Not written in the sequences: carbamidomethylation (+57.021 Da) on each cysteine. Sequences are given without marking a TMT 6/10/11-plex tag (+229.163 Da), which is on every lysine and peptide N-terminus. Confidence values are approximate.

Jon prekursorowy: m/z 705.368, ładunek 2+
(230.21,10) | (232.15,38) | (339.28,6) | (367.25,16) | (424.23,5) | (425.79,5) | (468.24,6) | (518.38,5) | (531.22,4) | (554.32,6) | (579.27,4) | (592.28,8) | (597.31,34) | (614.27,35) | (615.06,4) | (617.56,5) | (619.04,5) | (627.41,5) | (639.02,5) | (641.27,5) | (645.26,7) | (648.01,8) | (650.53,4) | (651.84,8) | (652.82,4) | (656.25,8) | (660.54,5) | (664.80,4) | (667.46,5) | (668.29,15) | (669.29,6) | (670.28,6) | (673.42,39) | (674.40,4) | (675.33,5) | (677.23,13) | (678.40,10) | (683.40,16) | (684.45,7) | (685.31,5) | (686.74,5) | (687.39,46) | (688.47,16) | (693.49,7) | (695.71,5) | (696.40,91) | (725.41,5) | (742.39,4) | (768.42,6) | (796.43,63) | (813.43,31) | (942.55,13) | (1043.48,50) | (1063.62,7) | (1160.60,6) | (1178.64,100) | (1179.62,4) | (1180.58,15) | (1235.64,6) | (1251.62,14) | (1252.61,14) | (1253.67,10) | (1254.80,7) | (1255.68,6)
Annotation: y2 +GR 232.15 | y6 614.27 | y7 +Q 742.39 | y8 +A 813.43 | y9 +E 942.55 | y10 +T 1043.48 | b1 +H 367.25 | b2 +T 468.24 | b3 +E 597.31 | b4 +A 668.29 | b5 +Q 796.43 | b8 +PGL 1063.62 | b9 +D 1178.64 | b10 +G 1235.64 | y7-NH3 725.41 | b3-H2O 579.27 | b9-H2O 1160.60 | a1 339.28 | a5 768.42 | precursor-H2O²⁺ 696.40 | b4 13C 669.29 | b9 13C 1179.62
Proposed peptide: HTEAQPGLDGR, 99%
Modifications: only the fixed ones | Matched intensity: 59% | Cleavages seen: 8 of 10 | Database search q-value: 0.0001 | Protein: Choline dehydrogenase, mitochondrial (Chdh, Q6UPE0) | Organism: Rattus norvegicus | Observed mass: 1408.721 Da | Stretches of unproven order: P6-L8

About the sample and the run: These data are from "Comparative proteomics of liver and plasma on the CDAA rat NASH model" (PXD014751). Derived from Rattus norvegicus. Recorded for this sample: strain: Han Wistar (RjHan:WI); time: 12 weeks on diet; diet: CDAA and CSAA animals mixed in one TMT plex. Digestion enzyme: trypsin. Precursors were fragmented using CID; instrument: Orbitrap Fusion Lumos. Fragments were measured at unit resolution, so match them within 0.5 m/z.